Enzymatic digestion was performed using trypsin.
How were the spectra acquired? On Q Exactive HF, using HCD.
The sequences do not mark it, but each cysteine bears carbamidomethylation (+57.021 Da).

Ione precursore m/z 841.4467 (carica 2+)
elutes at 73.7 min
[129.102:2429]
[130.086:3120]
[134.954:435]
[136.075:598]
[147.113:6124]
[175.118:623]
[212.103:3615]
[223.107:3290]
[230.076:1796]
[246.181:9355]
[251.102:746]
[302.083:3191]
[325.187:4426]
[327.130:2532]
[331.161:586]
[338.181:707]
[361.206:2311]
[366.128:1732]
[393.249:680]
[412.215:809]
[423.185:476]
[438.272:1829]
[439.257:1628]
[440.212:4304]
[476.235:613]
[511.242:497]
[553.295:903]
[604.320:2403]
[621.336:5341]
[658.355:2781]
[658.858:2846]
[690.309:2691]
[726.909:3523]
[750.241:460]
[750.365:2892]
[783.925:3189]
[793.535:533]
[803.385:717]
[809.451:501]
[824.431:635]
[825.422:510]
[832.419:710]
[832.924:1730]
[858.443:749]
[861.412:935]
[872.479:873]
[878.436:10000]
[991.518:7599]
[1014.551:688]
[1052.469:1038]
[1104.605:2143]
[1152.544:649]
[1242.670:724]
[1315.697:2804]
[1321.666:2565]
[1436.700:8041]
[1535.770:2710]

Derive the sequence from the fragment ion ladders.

For the precursor at m/z 841.4467 in charge state 2+, the neutral mass is 1680.879 Da.

From a start of water plus a proton (19.018), the y ions read from the C-terminal end:
y1 147.113: +128.095 = K
y2 246.181: +99.068 = V
y3 361.206: +115.025 = D
y4 476.235: +115.029 = D
y? 858.443: +382.208 = a stretch that the mass alone does not identify
y? 1014.551: +156.108 = R
y? 1242.670: +228.119 = a mass that would fit D + L/I, or E + V
Final y -> MH+: 439.22 = a stretch that the mass alone does not identify

From the N-terminus, the b series, with one proton (1.007) as its origin:
b2 230.076: +229.069 = a mass that would fit D + N
b3 327.130: +97.054 = P
b4 440.212: +113.082 = L/I
b5 553.295: +113.083 = L/I
b7 824.431: +271.136 = a mass that would fit D + R
b? 1321.666: +497.235 = a stretch that the mass alone does not identify
b? 1436.700: +115.034 = D
b? 1535.770: +99.070 = V
Difference between MH+ less water and the last b ion: 128.11 = K

Across the two ladders, b 553.295 to the complement of y 1014.551: 115.05 = D

Together the steps give [gap 229.069]PLLDR[gap 382.208]DDVK, with each open stretch written as its mass. L stands for leucine or isoleucine, which have the same mass.

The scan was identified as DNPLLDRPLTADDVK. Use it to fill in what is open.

229.069: DN, 229.070 by calculation
382.208: PLTA, 382.222 by calculation
The whole peptide comes to 1680.868 Da, against 1680.879 measured.

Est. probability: 90%
Fragment ions:
mz,ion
129.102,y1-H2O
130.086,y1-NH3
147.113,y1
212.103,internal-NP
230.076,b2
246.181,y2
325.187,internal-NPL
327.130,b3
361.206,y3
412.215,a4
423.185,b4-NH3
438.272,internal-NPLL
439.257,internal-PLLD
440.212,b4
476.235,y4
553.295,b5
726.909,y13^2
783.925,y14^2
824.431,b7
832.924,precursor-NH3^2
858.443,y8
1014.551,y9
1242.670,y11
1321.666,b12
1436.700,b13
1535.770,b14